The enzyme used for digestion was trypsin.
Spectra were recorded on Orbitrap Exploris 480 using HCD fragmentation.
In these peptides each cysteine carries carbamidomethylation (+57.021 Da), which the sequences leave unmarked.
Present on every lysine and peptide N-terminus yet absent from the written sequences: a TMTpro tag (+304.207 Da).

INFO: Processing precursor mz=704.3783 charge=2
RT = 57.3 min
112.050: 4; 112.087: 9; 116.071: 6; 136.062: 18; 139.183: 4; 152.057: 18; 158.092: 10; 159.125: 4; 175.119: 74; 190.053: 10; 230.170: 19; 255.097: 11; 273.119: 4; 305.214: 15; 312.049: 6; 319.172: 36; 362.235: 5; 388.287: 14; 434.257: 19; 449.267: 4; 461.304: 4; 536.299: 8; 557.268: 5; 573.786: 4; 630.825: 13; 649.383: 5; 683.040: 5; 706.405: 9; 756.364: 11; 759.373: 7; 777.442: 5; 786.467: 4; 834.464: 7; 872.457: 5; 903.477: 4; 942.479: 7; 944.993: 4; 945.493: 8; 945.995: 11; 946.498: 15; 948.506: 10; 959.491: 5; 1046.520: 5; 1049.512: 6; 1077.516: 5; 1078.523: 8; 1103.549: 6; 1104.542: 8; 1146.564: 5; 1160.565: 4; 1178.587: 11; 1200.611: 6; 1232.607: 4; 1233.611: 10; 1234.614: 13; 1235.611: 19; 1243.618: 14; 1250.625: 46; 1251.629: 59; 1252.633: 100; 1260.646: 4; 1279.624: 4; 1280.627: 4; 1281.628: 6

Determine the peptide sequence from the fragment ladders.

The precursor ion at m/z 704.3783 carries charge 2+, so its neutral mass is 1406.742 Da.

y series from the C-terminal end, starting value H2O + H+ (19.018):
y1 175.119: +156.101 = R
y ion 759.373: +584.254 = a gap of unknown composition
y ion 872.457: +113.084 = L/I
y ion 959.491: +87.034 = S
y ion 1046.520: +87.029 = S
From the last y ion up to MH+: 361.23 = G with the terminal +304.21

The b-ion series, read from the N-terminus, with a start of 1.007 (one proton):
b1 362.235: +361.228 = G with the terminal +304.21
b2 449.267: +87.032 = S
b3 536.299: +87.032 = S
b4 649.383: +113.084 = L/I
b5 706.405: +57.022 = G
b6 777.442: +71.037 = A
b7 834.464: +57.022 = G
b8 948.506: +114.042 = N

Given the precursor mass, the b ion at 948.506 and the y ion at 175.119 break bonds that are 285.13 apart: a gap that may be E + R, or V + W (this step gives no order)

So far the sequence reads GSSLGAGN<285.13>R, with masses in place of the unread parts. L stands for leucine or isoleucine, which have the same mass.

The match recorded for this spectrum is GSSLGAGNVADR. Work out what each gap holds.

VAD accounts for the 285.13 gap (calc. 285.132).
The whole peptide comes to 1406.744 Da, against 1406.742 measured.

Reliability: 99%
Interpreted peaks: y1 = 175.12, cleaved tag = 305.21, y1-NH3 = 158.09, b8 = 948.51, b5 = 706.41, R-NH3 immonium = 112.09, b3 = 536.30, y8 = 759.37, b7 = 834.46, y11 = 1046.52, b6 = 777.44, b4 = 649.38, y5-NH3 = 557.27, y9 = 872.46, b1 = 362.24, y10 = 959.49, y2-NH3 = 273.12, b2 = 449.27